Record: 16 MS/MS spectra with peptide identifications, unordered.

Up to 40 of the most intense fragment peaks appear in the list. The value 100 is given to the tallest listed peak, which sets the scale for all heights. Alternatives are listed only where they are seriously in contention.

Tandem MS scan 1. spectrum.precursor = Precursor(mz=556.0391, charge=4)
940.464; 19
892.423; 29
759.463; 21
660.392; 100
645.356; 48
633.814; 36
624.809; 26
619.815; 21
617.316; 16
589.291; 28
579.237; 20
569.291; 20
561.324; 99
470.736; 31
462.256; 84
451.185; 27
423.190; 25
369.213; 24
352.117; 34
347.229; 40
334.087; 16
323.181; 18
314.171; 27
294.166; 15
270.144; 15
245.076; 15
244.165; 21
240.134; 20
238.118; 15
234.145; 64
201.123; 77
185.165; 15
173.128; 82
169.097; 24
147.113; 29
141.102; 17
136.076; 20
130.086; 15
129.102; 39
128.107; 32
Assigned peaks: y1 +K (147.11), y6 (645.36), y6++ (323.18), b2 +HR (294.17), b5 +PPE (617.32), b8 +PPE (940.46), b8++ (470.74), b12++ (633.81), y1-H2O (129.10), y1-NH3 (130.09), y2-NH3 (201.12), b11-H2O++ (589.29), b12-H2O++ (624.81), internal APA (240.13), internal APT (270.14)
Assignment: HRPPEPPEPASAPAAAPTTQAK
Match probability: 90%
Alternatives: none in contention
Share of listed intensity explained: 33%
Bonds covered: 6 of 21
Measured neutral mass: 2220.127 Da
Residues whose order the peaks leave open: H1-R2, P3-E5, P6-E8, P9-A12, P13-A16, P17-A21

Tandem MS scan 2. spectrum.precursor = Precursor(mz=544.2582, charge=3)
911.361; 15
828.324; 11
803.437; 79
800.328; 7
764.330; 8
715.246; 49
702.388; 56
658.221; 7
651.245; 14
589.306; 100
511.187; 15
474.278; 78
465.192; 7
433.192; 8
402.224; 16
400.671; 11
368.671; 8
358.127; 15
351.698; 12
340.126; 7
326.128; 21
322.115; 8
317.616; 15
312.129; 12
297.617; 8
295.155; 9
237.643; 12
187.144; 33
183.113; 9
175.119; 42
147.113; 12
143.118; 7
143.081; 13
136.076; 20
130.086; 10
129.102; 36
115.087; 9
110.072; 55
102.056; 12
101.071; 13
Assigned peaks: y1 +R (175.12), y4 +GNK (474.28), y4++ (237.64), y5 +D (589.31), y5++ (295.16), y6 +I (702.39), y6++ (351.70), y7 +T (803.44), y7++ (402.22), b3 +DSH (340.13), b5 +GN (511.19), b6 +M(ox) (658.22), b7 +G (715.25), b7++ (358.13), b8 +L (828.32), b9++ +T (465.19), b3-H2O (322.12), b7-CH4SO (651.25), b8-CH4SO (764.33), b9-H2O (911.36), a3 (312.13), imm(H) (110.07)
Assignment: DSHGNM(ox)GLTIDGNKR
Match probability: 99%
Alternatives: none in contention
Share of listed intensity explained: 71%
Bonds covered: 9 of 14
Measured neutral mass: 1629.753 Da
Residues whose order the peaks leave open: D1-H3, G4-N5, G12-K14

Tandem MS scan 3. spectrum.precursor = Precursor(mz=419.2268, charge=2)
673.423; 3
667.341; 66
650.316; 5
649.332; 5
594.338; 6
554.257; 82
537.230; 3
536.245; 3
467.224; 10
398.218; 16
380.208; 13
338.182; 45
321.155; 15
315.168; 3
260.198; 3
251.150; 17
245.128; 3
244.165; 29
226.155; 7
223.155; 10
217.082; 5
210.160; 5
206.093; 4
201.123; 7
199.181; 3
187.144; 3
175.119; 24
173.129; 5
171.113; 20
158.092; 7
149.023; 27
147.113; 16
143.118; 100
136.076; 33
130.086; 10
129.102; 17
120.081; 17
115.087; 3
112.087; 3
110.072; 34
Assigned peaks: y1 +R (175.12), y2 +Y (338.18), y3 +E (467.22), y4 +S (554.26), y5 +I (667.34), b2 +GI (171.11), y1-NH3 (158.09), y2-NH3 (321.16), y4-H2O (536.25), y4-NH3 (537.23), y5-H2O (649.33), y5-NH3 (650.32), a2 (143.12), internal IS-CO (173.13), internal IS (201.12), internal SE (217.08), imm(R-NH3) (112.09), imm(Y) (136.08)
Assignment: GIISEYR
Match probability: 99%
Alternatives: none in contention
Share of listed intensity explained: 64%
Bonds covered: 5 of 6
Measured neutral mass: 836.439 Da
Residues whose order the peaks leave open: G1-I2

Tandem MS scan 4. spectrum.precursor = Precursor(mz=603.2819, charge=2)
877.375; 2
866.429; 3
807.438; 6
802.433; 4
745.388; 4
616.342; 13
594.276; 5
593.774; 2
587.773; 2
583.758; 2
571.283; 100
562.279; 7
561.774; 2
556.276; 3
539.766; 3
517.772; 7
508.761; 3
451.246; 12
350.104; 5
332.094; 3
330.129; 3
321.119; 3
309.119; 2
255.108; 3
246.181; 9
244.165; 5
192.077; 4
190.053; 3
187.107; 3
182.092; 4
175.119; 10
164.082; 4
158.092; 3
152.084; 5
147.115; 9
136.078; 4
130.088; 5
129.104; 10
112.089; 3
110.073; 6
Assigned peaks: y1 +R (175.12), y6 (616.34), y7 +E (745.39), y8++ +R (451.25), y9++ +D (508.76), b1 +(ac)-M(ox) (190.05), y1-NH3 (158.09), prec-CH4SO++ (571.28), prec-H2O++ (594.28)
Assignment: (ac)-M(ox)DREPLSSGR
Match probability: 99%
Alternatives: none in contention
Share of listed intensity explained: 53%
Bonds covered: 5 of 9
Measured neutral mass: 1204.549 Da
Residues whose order the peaks leave open: P5-G9

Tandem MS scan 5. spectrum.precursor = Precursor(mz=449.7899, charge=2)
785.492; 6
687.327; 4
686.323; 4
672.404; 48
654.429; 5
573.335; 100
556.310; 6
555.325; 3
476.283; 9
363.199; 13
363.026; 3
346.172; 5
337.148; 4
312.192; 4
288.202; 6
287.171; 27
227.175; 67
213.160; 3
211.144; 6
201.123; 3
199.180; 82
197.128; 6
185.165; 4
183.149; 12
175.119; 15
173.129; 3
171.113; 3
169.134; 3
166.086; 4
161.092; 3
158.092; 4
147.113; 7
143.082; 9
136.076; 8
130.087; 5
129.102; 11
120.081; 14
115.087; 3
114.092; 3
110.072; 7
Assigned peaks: y1 +R (175.12), y3 +TS (363.20), y4 +I (476.28), y5 +P (573.34), y5++ (287.17), y6 +V (672.40), y7 +I (785.49), b2 +II (227.18), y1-NH3 (158.09), y3-NH3 (346.17), y5-H2O (555.33), y5-NH3 (556.31), a2 (199.18), internal VP-CO (169.13), internal PI-CO (183.15), internal IV-CO (185.17), internal VP (197.13), internal PI (211.14), internal IV (213.16), internal PIT (312.19)
Assignment: IIVPITSR
Match probability: 99%
Alternatives: none in contention
Share of listed intensity explained: 80%
Bonds covered: 6 of 7
Measured neutral mass: 897.565 Da
Residues whose order the peaks leave open: T6-S7

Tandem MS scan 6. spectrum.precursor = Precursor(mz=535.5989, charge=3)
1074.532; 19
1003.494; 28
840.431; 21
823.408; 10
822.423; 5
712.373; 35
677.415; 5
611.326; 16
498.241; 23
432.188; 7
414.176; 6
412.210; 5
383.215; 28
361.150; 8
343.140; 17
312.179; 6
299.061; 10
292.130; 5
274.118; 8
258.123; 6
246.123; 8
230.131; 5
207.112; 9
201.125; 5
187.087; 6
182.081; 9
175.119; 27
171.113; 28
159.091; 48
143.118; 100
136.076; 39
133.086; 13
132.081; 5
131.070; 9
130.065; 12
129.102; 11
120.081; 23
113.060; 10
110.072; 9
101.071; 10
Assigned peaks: y1 +R (175.12), y2 +H (312.18), y3 +A (383.22), y4 +D (498.24), y5 +L (611.33), y6 +T (712.37), y7 +Q (840.43), y8 +Y (1003.49), y9 +A (1074.53), b2 +GL (171.11), y7-H2O (822.42), y7-NH3 (823.41), y7-NH3++ (412.21), a2 (143.12), internal WA-CO (230.13), internal SW-CO (246.12), internal WA (258.12), internal SW (274.12), internal YQ (292.13), internal SSW-H2O (343.14), internal SSW (361.15), internal SSWA (432.19), imm(Q) (101.07), imm(H) (110.07), imm(Y) (136.08), imm(W) (159.09)
Assignment: GLSSWAYQTLDAHR
Match probability: 99%
Alternatives: none in contention
Share of listed intensity explained: 80%
Bonds covered: 10 of 13
Measured neutral mass: 1603.775 Da
Residues whose order the peaks leave open: G1-L2, S3-W5

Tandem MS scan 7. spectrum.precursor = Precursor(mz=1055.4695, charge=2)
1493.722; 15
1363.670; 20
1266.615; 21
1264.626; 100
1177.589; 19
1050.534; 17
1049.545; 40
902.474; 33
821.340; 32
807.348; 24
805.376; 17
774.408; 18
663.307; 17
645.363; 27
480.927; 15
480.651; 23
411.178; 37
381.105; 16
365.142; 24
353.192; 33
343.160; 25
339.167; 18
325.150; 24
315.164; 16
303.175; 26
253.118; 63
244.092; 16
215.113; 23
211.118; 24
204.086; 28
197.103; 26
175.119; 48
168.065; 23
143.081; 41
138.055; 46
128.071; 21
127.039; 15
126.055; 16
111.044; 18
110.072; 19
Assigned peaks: y1 +R (175.12), y2 +Q (303.18), y5 +TQI (645.36), y6 +E (774.41), y7 +Q (902.47), y8 +F (1049.55), y9 +Q (1177.59), y10 +S (1264.63), y11 +V (1363.67), internal VSQ (315.16)
Assignment: SDGDQDEVSQFQETQIQR
Match probability: 99%
Alternatives: none in contention
Share of listed intensity explained: 32%
Bonds covered: 9 of 17
Measured neutral mass: 2108.924 Da
Residues whose order the peaks leave open: S1-E7, T14-I16

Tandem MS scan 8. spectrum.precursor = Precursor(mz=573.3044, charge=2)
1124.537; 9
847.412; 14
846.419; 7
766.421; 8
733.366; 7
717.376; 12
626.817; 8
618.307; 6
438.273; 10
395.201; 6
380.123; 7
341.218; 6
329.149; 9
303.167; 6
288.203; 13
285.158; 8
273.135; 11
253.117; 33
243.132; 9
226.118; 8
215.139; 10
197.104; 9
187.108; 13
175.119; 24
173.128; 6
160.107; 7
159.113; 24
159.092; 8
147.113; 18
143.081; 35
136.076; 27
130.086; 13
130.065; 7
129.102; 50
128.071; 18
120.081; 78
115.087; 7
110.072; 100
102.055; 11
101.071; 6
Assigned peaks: y1 +K (147.11), y6 (717.38), y7 +E (846.42), b2 +SV (187.11), y1-H2O (129.10), y1-NH3 (130.09), a2 (159.11), imm(Q) (101.07), imm(E) (102.06)
Assignment: SVIEIEQEAK
Match probability: 90%
Alternatives: none in contention
Share of listed intensity explained: 23%
Bonds covered: 4 of 9
Measured neutral mass: 1144.594 Da
Residues whose order the peaks leave open: S1-V2, I5-A9

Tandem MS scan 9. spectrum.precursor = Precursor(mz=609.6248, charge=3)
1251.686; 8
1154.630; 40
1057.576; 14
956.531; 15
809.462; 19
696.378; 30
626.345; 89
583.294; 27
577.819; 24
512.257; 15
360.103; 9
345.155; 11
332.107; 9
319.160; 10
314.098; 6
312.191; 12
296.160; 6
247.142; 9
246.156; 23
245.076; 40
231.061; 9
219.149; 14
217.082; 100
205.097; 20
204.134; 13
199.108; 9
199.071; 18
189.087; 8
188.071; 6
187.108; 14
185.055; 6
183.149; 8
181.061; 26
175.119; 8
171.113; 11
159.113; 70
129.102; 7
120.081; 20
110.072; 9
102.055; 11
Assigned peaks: y1 +R (175.12), y2 +A (246.16), y4 +HE (512.26), y5 +A (583.29), y6 +L (696.38), y7 +I (809.46), y8 +F (956.53), y9 +T (1057.58), y10 +P (1154.63), y10++ (577.82), y11 +P (1251.69), y11++ (626.35), b2 +DE (245.08), b3 +D (360.10), a2 (217.08), a3 (332.11), internal TP-CO (171.11), internal TP (199.11), internal DD (231.06), internal TPP (296.16), imm(E) (102.06), imm(H) (110.07), imm(F) (120.08)
Assignment: DEDDTPPTFILAHEAR
Match probability: 99%
Alternatives: none in contention
Share of listed intensity explained: 68%
Bonds covered: 12 of 15
Measured neutral mass: 1825.853 Da
Residues whose order the peaks leave open: D1-E2, D4-T5, H13-E14

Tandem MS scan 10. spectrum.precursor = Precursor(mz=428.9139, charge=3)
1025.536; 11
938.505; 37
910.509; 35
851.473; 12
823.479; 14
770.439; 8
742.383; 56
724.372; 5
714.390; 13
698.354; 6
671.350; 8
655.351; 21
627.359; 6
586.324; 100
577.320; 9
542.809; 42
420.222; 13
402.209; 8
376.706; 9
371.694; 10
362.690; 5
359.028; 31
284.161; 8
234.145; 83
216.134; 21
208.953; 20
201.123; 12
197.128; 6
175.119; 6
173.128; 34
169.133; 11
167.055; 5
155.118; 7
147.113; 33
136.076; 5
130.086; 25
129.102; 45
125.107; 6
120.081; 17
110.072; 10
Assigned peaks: y1 +K (147.11), y2 +S (234.15), y8 (770.44), y11++ +GTR (542.81), y12++ +S (586.32), b2 +LS (201.12), y1-H2O (129.10), y1-NH3 (130.09), y2-H2O (216.13), y12-H2O++ (577.32), a2 (173.13), internal PV-CO (169.13), internal PV (197.13), internal PVS (284.16), internal SGTR (402.21)
Assignment: LSGTRPATAPVSK
Match probability: 90%
Alternatives: none in contention
Share of listed intensity explained: 55%
Bonds covered: 5 of 12
Measured neutral mass: 1283.720 Da
Residues whose order the peaks leave open: G3-R5, P6-V11

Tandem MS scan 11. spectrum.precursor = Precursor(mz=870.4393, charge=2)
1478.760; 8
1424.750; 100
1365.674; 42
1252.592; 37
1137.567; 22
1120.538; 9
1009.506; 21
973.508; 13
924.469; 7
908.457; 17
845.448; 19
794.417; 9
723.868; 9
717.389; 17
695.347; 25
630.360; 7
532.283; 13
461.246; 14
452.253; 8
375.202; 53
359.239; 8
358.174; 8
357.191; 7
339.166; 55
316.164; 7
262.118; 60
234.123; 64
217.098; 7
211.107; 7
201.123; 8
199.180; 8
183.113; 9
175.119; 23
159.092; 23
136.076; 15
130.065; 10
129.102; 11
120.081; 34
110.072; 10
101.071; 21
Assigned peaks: y1 +R (175.12), y4 +SAQ (461.25), y5 +A (532.28), y6 +Y (695.35), y7 +V (794.42), y8 +N (908.46), y9 +T (1009.51), y10 +Q (1137.57), y11 +D (1252.59), y12 +L (1365.67), y13 +I (1478.76), b2 +NF (262.12), b3 +I (375.20), y10-NH3 (1120.54), b3-H2O (357.19), b3-NH3 (358.17), a2 (234.12), imm(Q) (101.07), imm(F) (120.08), imm(Y) (136.08)
Assignment: NFILDQTNVYASAQR
Match probability: 99%
Alternatives: none in contention
Share of listed intensity explained: 60%
Bonds covered: 11 of 14
Measured neutral mass: 1738.864 Da
Residues whose order the peaks leave open: N1-F2, S12-Q14

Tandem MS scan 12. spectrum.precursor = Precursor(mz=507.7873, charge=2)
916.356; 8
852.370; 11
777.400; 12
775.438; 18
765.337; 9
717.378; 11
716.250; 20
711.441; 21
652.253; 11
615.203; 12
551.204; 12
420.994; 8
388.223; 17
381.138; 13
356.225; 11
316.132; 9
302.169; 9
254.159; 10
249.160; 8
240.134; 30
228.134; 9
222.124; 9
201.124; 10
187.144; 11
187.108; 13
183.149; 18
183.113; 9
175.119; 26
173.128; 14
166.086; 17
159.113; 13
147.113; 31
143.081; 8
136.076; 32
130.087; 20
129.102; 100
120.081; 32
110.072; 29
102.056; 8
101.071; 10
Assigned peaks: y1 +K (147.11), y7 (775.44), y7++ (388.22), b2 +(pyro)-QK (240.13), y1-H2O (129.10), y1-NH3 (130.09), y7-CH4SO (711.44), y7-CH4SO++ (356.23), b2-H2O (222.12), imm(Q) (101.07)
Assignment: (pyro)-QKPAM(ox)VTIK
Match probability: 90%
Alternatives: none in contention
Share of listed intensity explained: 39%
Bonds covered: 2 of 8
Measured neutral mass: 1013.560 Da
Residues whose order the peaks leave open: Q1-K2, P3-I8

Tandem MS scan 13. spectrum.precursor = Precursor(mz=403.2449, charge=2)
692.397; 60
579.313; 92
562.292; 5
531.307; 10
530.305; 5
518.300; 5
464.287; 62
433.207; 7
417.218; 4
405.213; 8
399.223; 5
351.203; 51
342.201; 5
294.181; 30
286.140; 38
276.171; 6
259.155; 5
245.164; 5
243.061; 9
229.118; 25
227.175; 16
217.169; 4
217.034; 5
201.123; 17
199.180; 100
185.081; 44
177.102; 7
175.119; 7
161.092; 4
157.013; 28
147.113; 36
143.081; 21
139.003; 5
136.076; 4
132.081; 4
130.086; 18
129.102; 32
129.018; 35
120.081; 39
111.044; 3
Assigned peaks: y1 +K (147.11), y2 +F (294.18), y3 +G (351.20), y4 +L (464.29), y5 +D (579.31), y6 +L (692.40), b2 +LL (227.18), b3 +D (342.20), y1-H2O (129.10), y1-NH3 (130.09), y2-H2O (276.17), y5-NH3 (562.29), a2 (199.18), internal LD-CO (201.12), internal LD (229.12), internal DLG (286.14), internal LDLG (399.22), internal DLGF (433.21), imm(F) (120.08)
Assignment: LLDLGFK
Match probability: 99%
Alternatives: none in contention
Share of listed intensity explained: 74%
Bonds covered: 6 of 6
Measured neutral mass: 804.475 Da
Residues whose order the peaks leave open: none

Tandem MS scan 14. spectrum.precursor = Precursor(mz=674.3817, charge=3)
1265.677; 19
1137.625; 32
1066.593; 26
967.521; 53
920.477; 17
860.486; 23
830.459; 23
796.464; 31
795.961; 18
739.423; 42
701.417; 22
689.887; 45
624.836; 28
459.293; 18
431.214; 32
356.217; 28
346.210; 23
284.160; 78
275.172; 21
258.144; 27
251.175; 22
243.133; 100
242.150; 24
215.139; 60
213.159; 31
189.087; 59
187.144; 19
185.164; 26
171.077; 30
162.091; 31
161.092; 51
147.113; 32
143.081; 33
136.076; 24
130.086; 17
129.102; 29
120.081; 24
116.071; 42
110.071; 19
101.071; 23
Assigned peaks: y1 +K (147.11), y2 +Q (275.17), y3 +A (346.21), y4 +L (459.29), y6 +LE (701.42), y7 +E (830.46), y8 +H (967.52), y9 +V (1066.59), y10 +A (1137.63), y11 +Q (1265.68), y12++ +L (689.89), y13++ +V (739.42), y14++ +I (795.96), y15++ +E (860.49), b2 +ST (189.09), b4 +LE (431.21), y1-H2O (129.10), y1-NH3 (130.09), y2-NH3 (258.14), y11-NH3++ (624.84), b2-H2O (171.08), b3-H2O (284.16), a2 (161.09), internal IV-CO (185.16), internal TL-CO (187.14), internal IV (213.16), internal TL (215.14), internal LQ (242.15), internal LE (243.13), internal LEI (356.22), imm(Q) (101.07), imm(H) (110.07), y14++ isotope (796.46)
Assignment: STLEIVLQAVHELELAQK
Match probability: 99%
Alternatives: none in contention
Share of listed intensity explained: 85%
Bonds covered: 15 of 17
Measured neutral mass: 2020.123 Da
Residues whose order the peaks leave open: S1-T2, L13-E14

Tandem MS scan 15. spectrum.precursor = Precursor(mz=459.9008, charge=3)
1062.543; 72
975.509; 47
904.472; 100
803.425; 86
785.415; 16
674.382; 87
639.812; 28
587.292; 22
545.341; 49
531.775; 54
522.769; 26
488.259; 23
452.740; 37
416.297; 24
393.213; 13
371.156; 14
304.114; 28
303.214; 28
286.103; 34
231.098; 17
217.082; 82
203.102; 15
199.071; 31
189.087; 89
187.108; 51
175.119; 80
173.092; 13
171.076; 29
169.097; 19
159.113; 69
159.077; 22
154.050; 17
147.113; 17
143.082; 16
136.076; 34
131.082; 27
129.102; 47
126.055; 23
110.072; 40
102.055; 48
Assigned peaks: y1 +R (175.12), y2 +K (303.21), y3 +I (416.30), y4 +E (545.34), y5 +E (674.38), y6 +E (803.43), y7 +T (904.47), y7++ (452.74), y8 +A (975.51), y8++ (488.26), y9 +S (1062.54), y9++ (531.78), y11++ +SE (639.81), b2 +VS (187.11), y6-H2O (785.42), y6-H2O++ (393.21), y9-H2O++ (522.77), y10-H2O++ (587.29), b2-H2O (169.10), a2 (159.11), internal SA-CO (131.08), internal SA (159.08), internal AT (173.09), internal SE-CO (189.09), internal SE-H2O (199.07), internal TE-CO (203.10), internal SE (217.08), internal TE (231.10), internal SES-H2O (286.10), internal SES (304.11), imm(E) (102.06)
Assignment: VSESATEEEIKR
Match probability: 99%
Alternatives: none in contention
Share of listed intensity explained: 85%
Bonds covered: 11 of 11
Measured neutral mass: 1376.681 Da
Residues whose order the peaks leave open: none

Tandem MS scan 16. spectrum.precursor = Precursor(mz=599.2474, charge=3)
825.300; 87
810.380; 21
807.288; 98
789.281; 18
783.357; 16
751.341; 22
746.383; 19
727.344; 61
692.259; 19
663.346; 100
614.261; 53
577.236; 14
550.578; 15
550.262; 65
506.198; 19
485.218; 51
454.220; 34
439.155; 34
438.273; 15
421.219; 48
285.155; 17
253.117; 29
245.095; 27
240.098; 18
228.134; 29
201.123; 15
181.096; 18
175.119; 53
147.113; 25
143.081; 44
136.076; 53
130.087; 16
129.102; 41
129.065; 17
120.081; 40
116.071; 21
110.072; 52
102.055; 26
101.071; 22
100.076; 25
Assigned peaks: y1 +R (175.12), y3 +YM(ox) (485.22), y4 +E (614.26), y5 +L (727.34), b7 (825.30), y3-CH4SO (421.22), y4-CH4SO (550.26), y5-CH4SO (663.35), y6-CH4SO (810.38), b2-H2O (240.10), b4-H2O (506.20), b5-H2O (577.24), b6-H2O (692.26), b7-H2O (807.29), a1 (102.06), internal PM(ox) (245.10), internal HADD (439.16), imm(Q) (101.07), imm(H) (110.07), imm(Y) (136.08)
Assignment: EQEHADDPM(ox)LEYM(ox)R
Match probability: 90%
Alternatives: none in contention
Share of listed intensity explained: 66%
Bonds covered: 5 of 13
Measured neutral mass: 1794.720 Da
Residues whose order the peaks leave open: E1-D7, P8-M9, Y12-M13

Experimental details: organism=Drosophila melanogaster. The sample was digested using trypsin. Instrument: Q Exactive (fragmentation by HCD).